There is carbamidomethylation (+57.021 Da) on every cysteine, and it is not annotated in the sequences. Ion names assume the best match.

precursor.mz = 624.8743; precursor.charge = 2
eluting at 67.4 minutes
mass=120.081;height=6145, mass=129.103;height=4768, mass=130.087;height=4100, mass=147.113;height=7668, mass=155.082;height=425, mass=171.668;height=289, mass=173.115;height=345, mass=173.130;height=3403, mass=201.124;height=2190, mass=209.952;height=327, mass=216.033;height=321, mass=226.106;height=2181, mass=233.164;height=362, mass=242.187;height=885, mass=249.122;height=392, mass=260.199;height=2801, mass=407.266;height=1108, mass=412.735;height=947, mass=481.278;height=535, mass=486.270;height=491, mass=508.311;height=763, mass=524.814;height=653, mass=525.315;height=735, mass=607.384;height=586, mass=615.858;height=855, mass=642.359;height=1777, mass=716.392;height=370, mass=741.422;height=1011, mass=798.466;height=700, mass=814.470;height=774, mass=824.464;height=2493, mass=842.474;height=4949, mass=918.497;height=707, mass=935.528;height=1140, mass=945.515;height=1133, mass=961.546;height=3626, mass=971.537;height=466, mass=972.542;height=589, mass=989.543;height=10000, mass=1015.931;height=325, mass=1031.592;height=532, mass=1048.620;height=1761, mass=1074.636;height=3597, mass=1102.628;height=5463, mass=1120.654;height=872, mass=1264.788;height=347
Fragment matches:
ion	m/z
y1	147.113
y2	260.199
y3	407.266
y4	508.311
y5	607.384
y8	935.528
y9	1048.620
y9++	524.814
b2	201.124
b6	642.359
b7	741.422
b8	842.474
b9	989.543
b10	1102.628
y1-H2O	129.103
y1-NH3	130.087
y2-H2O	242.187
y8-NH3	918.497
y9-NH3	1031.592
b8-H2O	824.464
b8-H2O++	412.735
b9-H2O	971.537
b9-H2O++	486.270
a2	173.130
a9	961.546
a10	1074.636
internal TF	249.122
immonium F	120.081
y9++ iso1	525.315
Ranked matches: {"SLLGRDVTFLK": "very high, 99%"}
PTMs: none | Chemical formula: C57H97N15O16 | Calculated mass: 1247.7238 Da | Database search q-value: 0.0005 | Species: Pogona vitticeps | Order taken from the database: S1-L2, G4-D6

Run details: Organisms in this study: Anolis carolinensis and Pogona vitticeps. Recorded for this sample: material: back skin. enzyme=trypsin. The instrument in this experiment was Orbitrap Exploris 480; ions were fragmented by HCD.